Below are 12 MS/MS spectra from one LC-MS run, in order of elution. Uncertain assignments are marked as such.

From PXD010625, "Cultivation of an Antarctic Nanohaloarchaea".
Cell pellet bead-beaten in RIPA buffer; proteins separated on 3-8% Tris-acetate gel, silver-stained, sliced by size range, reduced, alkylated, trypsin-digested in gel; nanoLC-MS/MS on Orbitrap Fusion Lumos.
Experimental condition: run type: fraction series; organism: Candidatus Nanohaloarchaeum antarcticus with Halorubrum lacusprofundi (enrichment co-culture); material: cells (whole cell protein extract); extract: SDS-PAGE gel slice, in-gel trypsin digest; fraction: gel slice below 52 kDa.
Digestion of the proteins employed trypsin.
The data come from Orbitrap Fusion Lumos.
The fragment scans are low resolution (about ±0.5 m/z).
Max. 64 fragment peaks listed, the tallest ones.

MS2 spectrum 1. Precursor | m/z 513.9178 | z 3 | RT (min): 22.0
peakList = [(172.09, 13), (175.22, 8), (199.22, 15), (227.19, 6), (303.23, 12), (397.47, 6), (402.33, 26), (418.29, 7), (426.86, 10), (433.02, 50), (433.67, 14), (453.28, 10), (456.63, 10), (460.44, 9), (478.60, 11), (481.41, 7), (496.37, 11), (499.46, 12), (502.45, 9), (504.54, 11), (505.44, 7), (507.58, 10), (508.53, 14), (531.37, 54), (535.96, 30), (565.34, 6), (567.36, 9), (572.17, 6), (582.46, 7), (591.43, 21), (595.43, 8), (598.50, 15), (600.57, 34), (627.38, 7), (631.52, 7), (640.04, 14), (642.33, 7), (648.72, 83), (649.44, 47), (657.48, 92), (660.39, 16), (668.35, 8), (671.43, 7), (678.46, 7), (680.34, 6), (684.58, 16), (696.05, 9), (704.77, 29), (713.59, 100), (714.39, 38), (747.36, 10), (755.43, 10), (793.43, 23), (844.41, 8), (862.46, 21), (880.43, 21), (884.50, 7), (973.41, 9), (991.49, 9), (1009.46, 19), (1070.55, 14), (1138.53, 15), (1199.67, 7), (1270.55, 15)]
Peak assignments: 175.22 -> y(1) +R; 460.44 -> y(4) +TAL; 531.37 -> y(5) +A; 668.35 -> y(6) +H; 755.43 -> y(7) +S; 884.50 -> y(8) +E; 1070.55 -> y(10) +GE; 535.96 -> y(10)²⁺; 1199.67 -> y(11) +E; 600.57 -> y(11)²⁺; 648.72 -> y(12)²⁺ +P; 433.02 -> y(12)³⁺; 684.58 -> y(13)²⁺ +A; 456.63 -> y(13)³⁺; 172.09 -> b(2) +GN; 504.54 -> b(10)²⁺; 640.04 -> y(12)-H2O²⁺
Possible peptides:
1. GNAPEGEESHATALR with an M+1 precursor (prob. 85%)
2. other (prob. 15%)
Modifications: none
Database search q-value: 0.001
Residues the ladder does not order: G1-N2, G6-E7, T12-L14

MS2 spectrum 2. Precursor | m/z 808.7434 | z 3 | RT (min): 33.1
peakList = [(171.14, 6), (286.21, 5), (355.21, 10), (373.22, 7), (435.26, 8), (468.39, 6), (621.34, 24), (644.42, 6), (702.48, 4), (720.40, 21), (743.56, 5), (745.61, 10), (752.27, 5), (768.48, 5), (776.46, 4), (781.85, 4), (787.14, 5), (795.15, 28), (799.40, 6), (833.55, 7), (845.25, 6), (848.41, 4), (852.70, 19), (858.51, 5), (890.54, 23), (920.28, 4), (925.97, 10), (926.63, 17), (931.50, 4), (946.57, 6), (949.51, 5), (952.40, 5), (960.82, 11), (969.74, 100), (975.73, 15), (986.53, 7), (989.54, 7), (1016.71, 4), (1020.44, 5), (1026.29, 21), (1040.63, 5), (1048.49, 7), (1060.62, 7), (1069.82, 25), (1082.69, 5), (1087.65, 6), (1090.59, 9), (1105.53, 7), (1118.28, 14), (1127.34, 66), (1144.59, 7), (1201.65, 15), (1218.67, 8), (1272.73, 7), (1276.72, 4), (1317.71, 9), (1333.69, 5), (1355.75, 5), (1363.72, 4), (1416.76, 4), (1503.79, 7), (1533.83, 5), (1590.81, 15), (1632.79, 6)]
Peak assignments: 435.26 -> y(5); 621.34 -> y(7) +GE; 833.55 -> y(9) +IV; 890.54 -> y(10) +G; 989.54 -> y(11) +V; 1090.59 -> y(12) +T; 1276.72 -> y(14) +GE; 745.61 -> y(16)²⁺ +GR; 795.15 -> y(17)²⁺ +V; 925.97 -> y(19)²⁺ +FD; 969.74 -> y(20)²⁺ +S; 1026.29 -> y(21)²⁺ +I; 1069.82 -> y(22)²⁺ +S; 1127.34 -> y(23)²⁺ +D; 171.14 -> b(2) +AV; 286.21 -> b(3) +D; 373.22 -> b(4) +S; 1333.69 -> b(13); 1533.83 -> b(15) +TV; 1590.81 -> b(16) +G; 1201.65 -> y(13)-H2O; 1060.62 -> y(22)-H2O²⁺; 1118.28 -> y(23)-H2O²⁺; 355.21 -> b(4)-H2O; 1416.76 -> b(14)-H2O; 720.40 -> y(8) or b(7); 852.70 -> y(18)²⁺ or b(17)²⁺
Possible peptides:
1. AVDSISFDVGRGETVGIVGESGSGK with an M+1 precursor (prob. 99%)
Modifications: none
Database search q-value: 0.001
Residues the ladder does not order: A1-V2, F7-D8, G10-R11, G12-E13, I17-V18, G19-E20, S21-K25

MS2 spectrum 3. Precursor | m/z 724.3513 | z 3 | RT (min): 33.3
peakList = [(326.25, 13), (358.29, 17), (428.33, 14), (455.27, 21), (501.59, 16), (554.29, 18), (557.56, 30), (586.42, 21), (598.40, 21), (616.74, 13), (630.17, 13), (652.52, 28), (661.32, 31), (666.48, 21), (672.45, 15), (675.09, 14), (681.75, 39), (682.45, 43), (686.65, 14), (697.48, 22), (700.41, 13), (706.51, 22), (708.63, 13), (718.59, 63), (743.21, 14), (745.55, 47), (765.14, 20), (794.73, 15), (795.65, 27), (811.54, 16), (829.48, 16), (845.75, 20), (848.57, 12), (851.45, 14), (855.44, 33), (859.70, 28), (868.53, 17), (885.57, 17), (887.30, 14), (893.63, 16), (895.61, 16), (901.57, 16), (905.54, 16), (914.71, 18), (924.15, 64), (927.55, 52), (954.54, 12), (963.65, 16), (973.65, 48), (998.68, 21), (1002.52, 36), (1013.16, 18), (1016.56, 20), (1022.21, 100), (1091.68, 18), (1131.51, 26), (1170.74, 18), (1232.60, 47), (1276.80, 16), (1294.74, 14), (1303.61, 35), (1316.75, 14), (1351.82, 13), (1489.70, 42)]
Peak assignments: 855.44 -> y(6); 428.33 -> y(6)²⁺; 1002.52 -> y(7) +F; 1131.51 -> y(8) +E; 1232.60 -> y(9) +T; 1303.61 -> y(10) +A; 652.52 -> y(10)²⁺; 1489.70 -> y(11) +W; 745.55 -> y(11)²⁺; 859.70 -> y(13)²⁺ +EV; 924.15 -> y(14)²⁺ +E; 973.65 -> y(15)²⁺ +V; 1022.21 -> y(16)²⁺ +P; 681.75 -> y(16)³⁺; 682.45 -> b(6); 868.53 -> b(7) +W; 1316.75 -> b(11); 700.41 -> y(5)-H2O; 1013.16 -> y(16)-H2O²⁺; 851.45 -> b(7)-NH3; 616.74 -> y(9)²⁺ or y(14)³⁺
Possible peptides:
1. KPVEEVWATEFHEELD(+57.02)R (prob. 20%)
2. KPVEEVWATEFH(+57.02)EELDR (prob. 20%)
3. KPVEEVWATEFHE(+57.02)ELDR (prob. 15%)
4. KPVEEVWATEFHEE(+57.02)LDR (prob. 15%)
5. other (prob. 30%)
Too few site-determining ions to place the modification firmly.

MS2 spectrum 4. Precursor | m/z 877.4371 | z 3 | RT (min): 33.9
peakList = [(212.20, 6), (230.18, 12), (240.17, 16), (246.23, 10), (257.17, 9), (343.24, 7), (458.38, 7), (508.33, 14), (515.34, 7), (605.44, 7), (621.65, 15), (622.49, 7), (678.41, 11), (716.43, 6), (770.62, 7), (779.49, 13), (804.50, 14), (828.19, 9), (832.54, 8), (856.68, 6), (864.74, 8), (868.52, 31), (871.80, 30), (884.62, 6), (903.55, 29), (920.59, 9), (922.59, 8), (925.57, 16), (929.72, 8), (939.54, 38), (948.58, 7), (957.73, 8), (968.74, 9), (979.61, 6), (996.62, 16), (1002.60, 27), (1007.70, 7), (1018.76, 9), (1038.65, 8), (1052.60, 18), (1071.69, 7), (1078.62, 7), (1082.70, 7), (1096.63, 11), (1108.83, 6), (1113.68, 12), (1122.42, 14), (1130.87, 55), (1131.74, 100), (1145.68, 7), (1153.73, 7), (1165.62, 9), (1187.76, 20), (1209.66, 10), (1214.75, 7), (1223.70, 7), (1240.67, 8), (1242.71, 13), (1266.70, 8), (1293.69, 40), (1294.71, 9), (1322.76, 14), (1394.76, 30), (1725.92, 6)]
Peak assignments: 508.33 -> y(5); 678.41 -> y(7) +GI; 779.49 -> y(8) +T; 939.54 -> y(9) +C(+57.02); 1052.60 -> y(10) +L; 1165.62 -> y(11) +L; 1266.70 -> y(12) +T; 968.74 -> y(18)²⁺; 1082.70 -> y(20)²⁺ +EV; 1130.87 -> y(21)²⁺ +P; 1187.76 -> y(22)²⁺ +L; 257.17 -> b(2) +(+57.02)-QA; 1242.71 -> b(23)²⁺; 240.17 -> b(2)-NH3; 996.62 -> b(18)-H2O²⁺; 1078.62 -> a(10); 871.80 -> parent-H2O³⁺
Possible peptides:
1. (+57.02)-QALPEVGRTPEETLLC(+57.02)TGIGC(+57.02)SGK (prob. 65%)
2. other (prob. 35%)

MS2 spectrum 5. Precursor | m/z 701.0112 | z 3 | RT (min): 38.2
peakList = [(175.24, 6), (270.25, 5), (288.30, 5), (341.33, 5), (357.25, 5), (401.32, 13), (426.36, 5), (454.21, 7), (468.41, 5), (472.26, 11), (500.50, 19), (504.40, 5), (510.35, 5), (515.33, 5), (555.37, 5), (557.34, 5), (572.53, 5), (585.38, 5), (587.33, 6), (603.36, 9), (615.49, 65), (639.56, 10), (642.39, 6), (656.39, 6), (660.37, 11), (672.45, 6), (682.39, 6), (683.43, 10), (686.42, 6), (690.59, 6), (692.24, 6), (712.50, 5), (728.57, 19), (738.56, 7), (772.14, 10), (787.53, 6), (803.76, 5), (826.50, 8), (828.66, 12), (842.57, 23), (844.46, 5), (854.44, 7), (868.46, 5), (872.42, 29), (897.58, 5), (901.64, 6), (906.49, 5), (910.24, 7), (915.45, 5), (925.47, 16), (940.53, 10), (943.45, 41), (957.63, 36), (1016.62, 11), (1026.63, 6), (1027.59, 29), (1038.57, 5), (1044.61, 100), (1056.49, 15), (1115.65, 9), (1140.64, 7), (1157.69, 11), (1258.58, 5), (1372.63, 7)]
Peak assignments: 175.24 -> y(1) +R; 288.30 -> y(2) +I; 401.32 -> y(3) +I; 500.50 -> y(4) +V; 615.49 -> y(5) +D; 728.57 -> y(6) +I; 842.57 -> y(7) +N; 957.63 -> y(8) +D; 1044.61 -> y(9) +S; 1157.69 -> y(10) +I; 672.45 -> y(12)²⁺ +DA; 357.25 -> b(4); 603.36 -> b(6) +DM; 660.37 -> b(7) +G; 872.42 -> b(9) +PD; 943.45 -> b(10) +A; 1056.49 -> b(11) +I; 572.53 -> b(12)²⁺ +S; 1258.58 -> b(13) +D; 1372.63 -> b(14) +N; 270.25 -> y(2)-H2O; 940.53 -> y(8)-NH3; 1026.63 -> y(9)-H2O; 1027.59 -> y(9)-NH3; 1140.64 -> y(10)-NH3; 454.21 -> b(5)-H2O; 585.38 -> b(6)-H2O; 642.39 -> b(7)-H2O; 854.44 -> b(9)-H2O; 925.47 -> b(10)-H2O; 1038.57 -> b(11)-H2O; 844.46 -> a(9); 472.26 -> b(5) or b(10)²⁺
Possible peptides:
1. VGAEDMGPDAISDNIDVIIR with an M+1 precursor (prob. 90%)
Modifications: none
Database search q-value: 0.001
Residues the ladder does not order: V1-E4, D5-M6

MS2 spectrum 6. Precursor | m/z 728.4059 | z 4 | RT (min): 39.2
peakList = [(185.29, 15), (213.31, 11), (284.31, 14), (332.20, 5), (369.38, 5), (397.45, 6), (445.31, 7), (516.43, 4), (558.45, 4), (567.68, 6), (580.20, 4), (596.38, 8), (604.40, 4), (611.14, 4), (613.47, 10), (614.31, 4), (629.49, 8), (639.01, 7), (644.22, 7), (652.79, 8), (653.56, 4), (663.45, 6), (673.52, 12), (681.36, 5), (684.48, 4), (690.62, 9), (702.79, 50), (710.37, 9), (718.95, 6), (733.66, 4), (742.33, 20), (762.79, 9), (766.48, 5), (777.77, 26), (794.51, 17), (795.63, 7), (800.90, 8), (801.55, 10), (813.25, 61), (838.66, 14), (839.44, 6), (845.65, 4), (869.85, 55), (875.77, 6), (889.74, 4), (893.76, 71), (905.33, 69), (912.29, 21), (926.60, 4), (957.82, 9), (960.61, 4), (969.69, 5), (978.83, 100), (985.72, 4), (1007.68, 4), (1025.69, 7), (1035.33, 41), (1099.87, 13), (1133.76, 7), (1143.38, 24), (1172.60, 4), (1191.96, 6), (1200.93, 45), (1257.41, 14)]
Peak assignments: 1133.76 -> y(9); 673.52 -> y(11)²⁺ +PD; 742.33 -> y(12)²⁺ +H; 777.77 -> y(13)²⁺ +A; 813.25 -> y(14)²⁺ +A; 869.85 -> y(15)²⁺ +I; 905.33 -> y(16)²⁺ +A; 978.83 -> y(17)²⁺ +F; 1035.33 -> y(18)²⁺ +L; 690.62 -> y(18)³⁺; 1099.87 -> y(19)²⁺ +E; 1143.38 -> y(20)²⁺ +S; 762.79 -> y(20)³⁺; 1200.93 -> y(21)²⁺ +D; 1257.41 -> y(22)²⁺ +I; 838.66 -> y(22)³⁺; 284.31 -> b(3) +LVA; 1172.60 -> b(11); 185.29 -> a(2); 213.31 -> y(3)²⁺ or b(2)
Possible peptides:
1. LVALIDSELFAIAAHPDLVERNPHLR with an M+1 precursor (prob. 95%)
2. LVALIDSELFAIAAHPDLVERN(+0.98)PHLR (prob. 5%)
A deamidated peptide is hard to tell from a heavier isotope of the unmodified one.
Modifications: none
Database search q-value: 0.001
Residues the ladder does not order: L1-A3, P16-D17, L18-R26

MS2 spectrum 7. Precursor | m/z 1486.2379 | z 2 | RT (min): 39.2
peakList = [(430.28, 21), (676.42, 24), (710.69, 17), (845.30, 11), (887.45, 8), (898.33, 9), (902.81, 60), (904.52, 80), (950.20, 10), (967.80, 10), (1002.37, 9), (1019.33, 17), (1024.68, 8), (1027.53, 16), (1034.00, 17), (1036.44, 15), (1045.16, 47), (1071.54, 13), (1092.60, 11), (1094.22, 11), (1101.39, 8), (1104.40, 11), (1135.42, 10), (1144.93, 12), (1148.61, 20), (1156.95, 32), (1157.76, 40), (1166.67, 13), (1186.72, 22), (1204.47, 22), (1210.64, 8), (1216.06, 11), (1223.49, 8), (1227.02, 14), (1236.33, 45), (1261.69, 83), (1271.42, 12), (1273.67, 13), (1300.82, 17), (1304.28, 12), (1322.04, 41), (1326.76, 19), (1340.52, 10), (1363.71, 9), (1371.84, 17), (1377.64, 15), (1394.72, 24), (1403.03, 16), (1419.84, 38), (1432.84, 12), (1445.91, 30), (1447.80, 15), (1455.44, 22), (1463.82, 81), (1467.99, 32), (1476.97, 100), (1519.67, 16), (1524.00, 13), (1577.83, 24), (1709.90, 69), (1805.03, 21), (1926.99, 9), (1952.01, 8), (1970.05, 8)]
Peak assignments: 676.42 -> y(5); 904.52 -> y(7) +VE; 1261.69 -> y(10) +IED; 1447.80 -> y(12) +AD; 902.81 -> y(15)²⁺ +VEE; 1045.16 -> y(17)²⁺ +QR; 1186.72 -> y(20)²⁺ +GPE; 1236.33 -> y(21)²⁺ +V; 1300.82 -> y(22)²⁺ +E; 1166.67 -> b(11); 1394.72 -> b(13) +VE; 1709.90 -> b(16) +EAD; 1952.01 -> b(18) +IE; 1034.00 -> b(19)²⁺ +D; 887.45 -> y(7)-NH3; 1577.83 -> b(15)-NH3; 1148.61 -> y(9) or b(11)-H2O; 1805.03 -> y(15) or b(17)-H2O; 1476.97 -> parent-H2O²⁺
Possible peptides:
1. VTGIEVGPEQRVEEADIEDVETLWTR with an M+1 precursor (prob. 99%)
Modifications: none
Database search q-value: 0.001
Residues the ladder does not order: V1-I4, G7-E9, Q10-R11, V12-E13, A15-D16, I17-E18, V20-E21, T22-R26

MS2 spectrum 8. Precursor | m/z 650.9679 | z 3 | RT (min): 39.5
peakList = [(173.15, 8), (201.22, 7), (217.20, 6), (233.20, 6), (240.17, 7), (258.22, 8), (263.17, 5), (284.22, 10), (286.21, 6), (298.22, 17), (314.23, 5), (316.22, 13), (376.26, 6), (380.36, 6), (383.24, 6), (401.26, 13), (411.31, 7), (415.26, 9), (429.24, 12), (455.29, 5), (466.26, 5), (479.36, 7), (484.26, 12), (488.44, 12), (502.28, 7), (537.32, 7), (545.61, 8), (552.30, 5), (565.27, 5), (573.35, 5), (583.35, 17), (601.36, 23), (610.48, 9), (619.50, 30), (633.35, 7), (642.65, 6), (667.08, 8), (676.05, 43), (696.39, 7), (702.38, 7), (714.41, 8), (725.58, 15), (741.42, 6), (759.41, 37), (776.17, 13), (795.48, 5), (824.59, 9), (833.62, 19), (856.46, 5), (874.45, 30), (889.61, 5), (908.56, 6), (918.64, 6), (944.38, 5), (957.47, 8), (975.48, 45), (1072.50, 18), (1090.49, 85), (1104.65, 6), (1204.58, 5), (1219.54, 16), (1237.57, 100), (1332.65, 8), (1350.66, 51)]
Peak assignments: 284.22 -> y(2) +HK; 415.26 -> y(3) +M; 702.38 -> y(5) +TW; 759.41 -> y(6) +G; 380.36 -> y(6)²⁺; 874.45 -> y(7) +D; 975.48 -> y(8) +T; 488.44 -> y(8)²⁺; 1090.49 -> y(9) +D; 1237.57 -> y(10) +F; 619.50 -> y(10)²⁺; 725.58 -> y(12)²⁺ +VL; 776.17 -> y(13)²⁺ +T; 833.62 -> y(14)²⁺ +D; 918.64 -> y(16)²⁺ +GL; 173.15 -> b(2) +N(+0.98)G; 286.21 -> b(3) +L; 401.26 -> b(4) +D; 502.28 -> b(5) +T; 714.41 -> b(7) +VL; 741.42 -> y(6)-H2O; 856.46 -> y(7)-H2O; 957.47 -> y(8)-H2O; 479.36 -> y(8)-H2O²⁺; 1072.50 -> y(9)-H2O; 1219.54 -> y(10)-H2O; 610.48 -> y(10)-H2O²⁺; 824.59 -> y(14)-H2O²⁺; 383.24 -> b(4)-H2O; 696.39 -> b(7)-H2O; 258.22 -> a(3); 573.35 -> a(6); 484.26 -> b(5)-H2O or y(12)³⁺; 583.35 -> b(6)-H2O or y(4)-H2O; 601.36 -> y(4) or b(6); 676.05 -> y(11)²⁺ or b(13)²⁺; 1350.66 -> y(11) or b(13)
Possible peptides:
1. N(+0.98)GLDTVLFDTDGTWMHK (prob. 98%)
Modifications: deamidation on N1
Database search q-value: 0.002
Residues the ladder does not order: V6-L7, T13-W14, H16-K17

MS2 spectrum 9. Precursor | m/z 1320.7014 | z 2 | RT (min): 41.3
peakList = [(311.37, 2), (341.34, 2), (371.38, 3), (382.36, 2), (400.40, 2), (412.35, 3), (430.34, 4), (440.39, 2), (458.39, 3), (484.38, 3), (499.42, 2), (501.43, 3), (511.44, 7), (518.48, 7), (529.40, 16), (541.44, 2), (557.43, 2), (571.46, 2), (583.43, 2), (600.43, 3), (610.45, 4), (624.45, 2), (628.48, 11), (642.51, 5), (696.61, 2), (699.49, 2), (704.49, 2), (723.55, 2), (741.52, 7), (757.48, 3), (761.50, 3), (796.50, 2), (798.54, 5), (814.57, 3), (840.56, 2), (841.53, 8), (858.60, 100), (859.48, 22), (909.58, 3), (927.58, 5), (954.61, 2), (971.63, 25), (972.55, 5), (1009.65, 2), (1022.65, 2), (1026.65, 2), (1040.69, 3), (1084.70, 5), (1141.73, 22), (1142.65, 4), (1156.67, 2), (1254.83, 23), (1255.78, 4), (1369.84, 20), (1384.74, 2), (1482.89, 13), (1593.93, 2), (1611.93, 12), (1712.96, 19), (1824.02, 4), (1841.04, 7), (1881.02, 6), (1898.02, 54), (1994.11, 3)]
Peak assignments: 518.48 -> y(5); 704.49 -> y(6) +W; 761.50 -> y(7) +G; 858.60 -> y(8) +P; 971.63 -> y(9) +I; 1084.70 -> y(10) +I; 1141.73 -> y(11) +G; 1254.83 -> y(12) +L; 1369.84 -> y(13) +D; 1482.89 -> y(14) +I; 1611.93 -> y(15) +E; 1712.96 -> y(16) +T; 1841.04 -> y(17) +Q; 1898.02 -> y(18) +G; 371.38 -> b(4); 458.39 -> b(5) +S; 529.40 -> b(6) +A; 628.48 -> b(7) +V; 741.52 -> b(8) +I; 798.54 -> b(9) +G; 1156.67 -> b(12) +QTE; 1384.74 -> b(14) +ID; 840.56 -> y(8)-H2O; 841.53 -> y(8)-NH3; 954.61 -> y(9)-NH3; 1593.93 -> y(15)-H2O; 1824.02 -> y(17)-NH3; 1881.02 -> y(18)-NH3; 1994.11 -> y(19)-NH3; 440.39 -> b(5)-H2O; 511.44 -> b(6)-H2O; 610.45 -> b(7)-H2O; 723.55 -> b(8)-H2O; 909.58 -> b(10)-NH3; 1009.65 -> b(11)-H2O; 430.34 -> a(5); 600.43 -> a(7); 859.48 -> y(8) 13C; 972.55 -> y(9) 13C; 1142.65 -> y(11) 13C; 1255.78 -> y(12) 13C
Possible peptides:
1. VAAESAVIGQTEIDLGIIPGWGGTQR with an M+2 precursor (prob. 99%)
Modifications: none
Residues the ladder does not order: V1-E4, G22-R26

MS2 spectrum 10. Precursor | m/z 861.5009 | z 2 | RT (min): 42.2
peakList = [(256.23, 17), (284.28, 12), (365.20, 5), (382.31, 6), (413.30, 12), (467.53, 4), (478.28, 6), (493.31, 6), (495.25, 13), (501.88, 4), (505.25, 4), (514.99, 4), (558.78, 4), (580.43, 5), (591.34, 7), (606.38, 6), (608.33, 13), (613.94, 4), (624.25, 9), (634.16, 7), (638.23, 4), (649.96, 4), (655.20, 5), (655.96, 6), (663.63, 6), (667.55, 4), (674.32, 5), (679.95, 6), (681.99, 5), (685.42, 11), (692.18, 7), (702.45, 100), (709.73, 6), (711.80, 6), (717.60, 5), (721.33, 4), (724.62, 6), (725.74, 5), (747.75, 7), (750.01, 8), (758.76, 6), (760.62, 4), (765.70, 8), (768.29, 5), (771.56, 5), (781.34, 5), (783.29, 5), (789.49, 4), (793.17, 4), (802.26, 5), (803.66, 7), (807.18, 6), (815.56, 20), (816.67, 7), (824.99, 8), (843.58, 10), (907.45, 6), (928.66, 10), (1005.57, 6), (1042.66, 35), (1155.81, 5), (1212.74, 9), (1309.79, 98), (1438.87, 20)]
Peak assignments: 702.45 -> y(6); 815.56 -> y(7) +I; 928.66 -> y(8) +L; 1042.66 -> y(9) +N; 1155.81 -> y(10) +I; 1212.74 -> y(11) +G; 1309.79 -> y(12) +P; 1438.87 -> y(13) +E; 284.28 -> b(2) +(+57.02)-LL; 413.30 -> b(3) +E; 907.45 -> b(8); 685.42 -> y(6)-NH3; 256.23 -> a(2); 816.67 -> y(7) 13C
Possible peptides:
1. (+57.02)-LLEPGINLIPPFVSR (prob. 70%)
2. other (prob. 30%)

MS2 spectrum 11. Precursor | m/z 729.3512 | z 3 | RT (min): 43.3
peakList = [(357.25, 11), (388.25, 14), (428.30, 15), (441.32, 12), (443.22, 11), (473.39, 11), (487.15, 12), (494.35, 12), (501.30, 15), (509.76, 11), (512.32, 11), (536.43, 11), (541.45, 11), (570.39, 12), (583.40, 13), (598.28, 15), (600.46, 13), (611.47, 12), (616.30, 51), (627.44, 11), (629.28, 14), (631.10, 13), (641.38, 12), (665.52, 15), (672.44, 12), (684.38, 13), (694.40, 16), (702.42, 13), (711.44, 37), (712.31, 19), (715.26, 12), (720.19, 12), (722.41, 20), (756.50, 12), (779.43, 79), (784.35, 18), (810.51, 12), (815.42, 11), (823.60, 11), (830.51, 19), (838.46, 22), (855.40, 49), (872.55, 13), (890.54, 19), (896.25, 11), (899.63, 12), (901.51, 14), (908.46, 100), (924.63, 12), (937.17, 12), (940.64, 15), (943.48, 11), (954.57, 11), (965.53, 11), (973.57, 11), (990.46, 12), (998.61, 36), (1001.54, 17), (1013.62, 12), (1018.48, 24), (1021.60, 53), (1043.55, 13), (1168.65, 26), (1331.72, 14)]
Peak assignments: 536.43 -> y(4); 665.52 -> y(5) +E; 722.41 -> y(6) +G; 779.43 -> y(7) +G; 908.46 -> y(8) +E; 1021.60 -> y(9) +I; 1168.65 -> y(10) +F; 1331.72 -> y(11) +Y; 388.25 -> b(4); 501.30 -> b(5) +I; 616.30 -> b(6) +D; 784.35 -> b(8) +PA; 855.40 -> b(9) +A; 1018.48 -> b(10) +Y; 509.76 -> b(10)²⁺; 583.40 -> b(11)²⁺ +F; 598.28 -> b(6)-H2O
Possible peptides:
1. (+57.02)-SGADIDPAAYFIEGGELFTR (prob. 60%)
2. SGAD(+57.02)IDPAAYFIEGGELFTR (prob. 10%)
3. other (prob. 30%)
Too few site-determining ions to place the modification firmly.

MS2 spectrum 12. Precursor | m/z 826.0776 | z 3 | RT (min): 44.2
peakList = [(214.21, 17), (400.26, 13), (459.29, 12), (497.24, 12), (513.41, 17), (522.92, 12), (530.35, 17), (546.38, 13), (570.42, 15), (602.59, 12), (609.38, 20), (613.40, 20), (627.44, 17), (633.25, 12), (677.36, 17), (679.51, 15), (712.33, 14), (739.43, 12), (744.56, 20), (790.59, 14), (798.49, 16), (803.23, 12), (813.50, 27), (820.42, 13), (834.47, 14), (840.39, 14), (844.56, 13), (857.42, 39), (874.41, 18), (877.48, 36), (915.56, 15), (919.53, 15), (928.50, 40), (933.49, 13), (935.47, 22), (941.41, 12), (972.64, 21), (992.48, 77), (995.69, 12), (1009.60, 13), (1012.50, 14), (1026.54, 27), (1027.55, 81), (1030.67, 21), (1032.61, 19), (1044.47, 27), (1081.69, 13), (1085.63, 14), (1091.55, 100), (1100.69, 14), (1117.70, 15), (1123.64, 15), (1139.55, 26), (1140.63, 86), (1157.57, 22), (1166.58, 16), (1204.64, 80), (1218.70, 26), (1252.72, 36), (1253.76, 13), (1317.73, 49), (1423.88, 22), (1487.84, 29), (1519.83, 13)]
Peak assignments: 459.29 -> y(3) +HFR; 530.35 -> y(4) +A; 677.36 -> y(5) +M(+15.99); 877.48 -> y(7) +SL; 992.48 -> y(8) +D; 1091.55 -> y(9) +V; 546.38 -> y(9)²⁺; 1204.64 -> y(10) +I; 1317.73 -> y(11) +I; 1487.84 -> y(13) +GL; 744.56 -> y(13)²⁺; 915.56 -> y(16)²⁺ +NDI; 874.41 -> b(7); 1044.47 -> b(9) +IG; 522.92 -> b(9)²⁺; 1157.57 -> b(10) +L; 857.42 -> b(7)-NH3; 1026.54 -> b(9)-H2O; 1139.55 -> b(10)-H2O; 570.42 -> b(10)-H2O²⁺; 214.21 -> a(2); 790.59 -> b(14)-H2O²⁺ or y(6)
Possible peptides:
1. QIC(+57.02)QDNDIGLIIVDSLM(+15.99)AHFR with an M+2 precursor (prob. 99%)
Modifications: carbamidomethylation on C3 and oxidation on M17
Residues the ladder does not order: Q1-D5, N6-D7, S15-L16, H19-R21